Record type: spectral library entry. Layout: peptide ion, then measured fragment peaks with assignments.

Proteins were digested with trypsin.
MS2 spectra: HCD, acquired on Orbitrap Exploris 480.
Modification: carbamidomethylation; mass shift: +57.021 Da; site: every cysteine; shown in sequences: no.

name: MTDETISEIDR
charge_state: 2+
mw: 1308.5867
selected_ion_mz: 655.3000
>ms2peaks
101.07 [2]
102.05 [3] imm(E)
104.05 [65] imm(M)
112.08 [2]
129.10 [3]
160.08 [53]
175.12 [26] y1
186.09 [4]
187.09 [5]
189.09 [3] int TD-CO
199.07 [3] int TD-H2O
205.10 [52] a2
213.09 [2]
215.08 [8] b2-H2O
217.08 [15] int TD
233.09 [39] b2
245.08 [10] int DE
246.15 [4]
285.16 [3]
290.14 [8] y2
328.11 [9] int TDE-H2O
330.11 [12] b3-H2O
346.12 [19] int TDE
348.12 [18] b3
403.23 [13] y3
429.16 [8]
441.20 [3]
447.17 [6] int TDET
449.17 [6] a4
459.15 [4]
477.16 [9] b4
489.24 [2]
532.27 [14] y4
542.26 [5]
550.22 [3] a5
560.20 [11] b5-H2O
578.21 [7] b5
580.77 [2] y10-H2O^2
602.33 [4]
619.30 [95] y5
646.29 [4] parent-H2O^2
673.28 [4] b6-H2O
716.41 [4]
732.39 [66] y6
741.37 [3]
745.38 [3]
802.44 [3]
803.44 [5]
805.36 [4]
806.36 [5]
833.43 [70] y7
845.46 [4]
904.49 [5]
944.47 [7] y8-H2O
953.44 [3]
954.43 [2]
962.48 [37] y8
1024.48 [2]
1059.50 [9] y9-H2O
1060.48 [4] y9-NH3
1077.50 [100] y9
1160.54 [8] y10-H2O
1178.55 [41] y10
1188.54 [6]
$$$$
ID confidence: 99%

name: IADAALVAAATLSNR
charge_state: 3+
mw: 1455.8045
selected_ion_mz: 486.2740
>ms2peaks
102.05 [10]
110.07 [15]
115.09 [31] int AA-CO
120.08 [25]
129.10 [42]
130.09 [17]
136.08 [10]
143.08 [15] int AA
143.12 [12] int VA-CO
147.11 [39]
157.13 [35] a2
159.09 [21]
171.11 [13] int VA
173.09 [8] int AT
175.12 [20] y1
183.15 [15]
185.13 [28] b2
185.16 [12]
187.07 [9] int AD
187.11 [9]
196.14 [10]
198.12 [21]
199.18 [27]
201.12 [21] int LS
204.13 [11]
211.14 [11]
215.14 [10] int TL
226.12 [67]
227.18 [11]
258.11 [28] int ADA
260.20 [9]
300.15 [11] b3
317.22 [8]
329.15 [18] int ADAA
351.20 [8]
355.23 [11] int AALV
363.21 [11]
371.19 [19] b4
374.17 [13]
376.19 [60] y3
442.23 [32] b5
445.70 [23]
454.70 [12]
489.28 [48] y4
541.30 [21]
555.31 [32] b6
590.32 [78] y5
612.34 [13]
622.36 [13]
643.35 [12] y6-H2O
654.38 [25] b7
661.36 [65] y6
714.39 [16] y7-H2O
725.43 [18]
732.39 [33]
733.41 [10]
746.44 [100]
749.42 [10]
784.49 [12]
785.42 [20] y8-H2O
803.44 [49] y8
858.47 [11]
884.49 [13] y9-H2O
902.50 [9] y9
$$$$
ID confidence: 99%